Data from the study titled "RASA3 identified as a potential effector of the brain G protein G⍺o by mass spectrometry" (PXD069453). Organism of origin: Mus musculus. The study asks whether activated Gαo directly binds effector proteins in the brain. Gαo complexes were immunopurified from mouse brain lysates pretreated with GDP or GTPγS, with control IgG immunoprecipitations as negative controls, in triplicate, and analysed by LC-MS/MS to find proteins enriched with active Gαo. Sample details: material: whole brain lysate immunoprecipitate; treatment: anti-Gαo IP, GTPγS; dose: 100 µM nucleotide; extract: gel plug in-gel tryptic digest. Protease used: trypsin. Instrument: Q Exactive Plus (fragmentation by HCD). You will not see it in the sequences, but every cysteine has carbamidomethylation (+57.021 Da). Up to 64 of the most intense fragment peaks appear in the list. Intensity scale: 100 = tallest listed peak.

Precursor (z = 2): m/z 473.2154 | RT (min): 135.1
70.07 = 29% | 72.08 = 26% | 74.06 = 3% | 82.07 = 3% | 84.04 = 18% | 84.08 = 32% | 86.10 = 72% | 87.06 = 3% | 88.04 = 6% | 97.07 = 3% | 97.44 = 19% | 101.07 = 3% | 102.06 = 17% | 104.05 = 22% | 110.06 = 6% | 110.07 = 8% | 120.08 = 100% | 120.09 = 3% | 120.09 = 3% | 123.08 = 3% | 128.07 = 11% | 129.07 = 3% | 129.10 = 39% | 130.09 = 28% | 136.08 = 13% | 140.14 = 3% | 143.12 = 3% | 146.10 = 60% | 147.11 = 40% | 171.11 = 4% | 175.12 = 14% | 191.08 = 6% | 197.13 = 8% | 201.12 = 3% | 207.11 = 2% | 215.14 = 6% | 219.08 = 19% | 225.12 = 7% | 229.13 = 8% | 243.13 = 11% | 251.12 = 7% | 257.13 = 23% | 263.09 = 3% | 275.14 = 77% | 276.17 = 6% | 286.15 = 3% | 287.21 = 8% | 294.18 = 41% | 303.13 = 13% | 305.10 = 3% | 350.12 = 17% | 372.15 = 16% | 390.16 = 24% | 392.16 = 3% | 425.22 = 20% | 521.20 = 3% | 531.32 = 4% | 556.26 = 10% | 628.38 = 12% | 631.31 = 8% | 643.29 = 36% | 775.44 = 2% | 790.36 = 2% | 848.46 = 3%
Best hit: (+26.02)-EFSMMFK
Conf.: 90%
Modified residues: an acetaldehyde adduct on the N-terminus
Theoretical neutral mass: 944.4136 Da
Bonds covered: 6 of 6
Protein: Spectrin alpha chain, non-erythrocytic 1 (Sptan1, P16546)
Organism: Mus musculus
Neutral mass: 944.416 Da
Residues the ladder does not order: none
Identified fragments: 120.08 [imm. F] | 275.14 [a2] | 294.18 [y2] | 147.11 [y1] | 129.10 [y1-18] | 643.29 [y5] | 84.08 [imm. K-17] | 130.09 [y1-17] | 390.16 [b3] | 104.05 [imm. M] | 425.22 [y3] | 219.08 [int(SM)] | 84.04 [imm. E-18] | 102.06 [imm. E] | 350.12 [int(SMM)] | 372.15 [b3-18] | 303.13 [b2] | 128.07 [a1] | 556.26 [y4] | 191.08 [int(SM-28)] | 276.17 [y2-18] | 521.20 [b4] | 263.09 [int(MM)] | 790.36 [y6]